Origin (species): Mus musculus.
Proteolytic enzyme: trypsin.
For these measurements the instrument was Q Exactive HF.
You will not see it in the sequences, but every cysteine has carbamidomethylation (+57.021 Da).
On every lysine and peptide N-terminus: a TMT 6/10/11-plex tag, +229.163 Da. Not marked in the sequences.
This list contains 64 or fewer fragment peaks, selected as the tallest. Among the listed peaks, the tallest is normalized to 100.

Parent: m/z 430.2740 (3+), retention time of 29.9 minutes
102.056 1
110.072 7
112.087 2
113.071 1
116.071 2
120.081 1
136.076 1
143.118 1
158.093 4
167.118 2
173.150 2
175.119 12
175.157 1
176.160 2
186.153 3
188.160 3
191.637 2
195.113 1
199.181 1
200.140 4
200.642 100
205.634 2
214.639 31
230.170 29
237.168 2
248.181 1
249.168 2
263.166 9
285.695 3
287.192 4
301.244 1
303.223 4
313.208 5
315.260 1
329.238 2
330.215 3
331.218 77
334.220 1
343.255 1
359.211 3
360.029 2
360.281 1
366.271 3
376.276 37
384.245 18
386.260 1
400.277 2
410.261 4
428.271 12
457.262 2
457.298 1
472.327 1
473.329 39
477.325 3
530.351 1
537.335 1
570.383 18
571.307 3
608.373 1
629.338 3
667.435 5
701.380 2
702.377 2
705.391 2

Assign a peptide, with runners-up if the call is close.
TPPPPPPK
Chance of being right: 0.99

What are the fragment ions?
  376.28 y1
  473.33 y2
  237.17 y2++
  570.38 y3
  285.70 y3++
  667.44 y4
  334.22 y4++
  331.22 b1
  428.27 b2
  410.26 b2-H2O
  303.22 a1
  400.28 a2
  167.12 int(PP-CO)
  195.11 int(PP)
  230.17 cleaved tag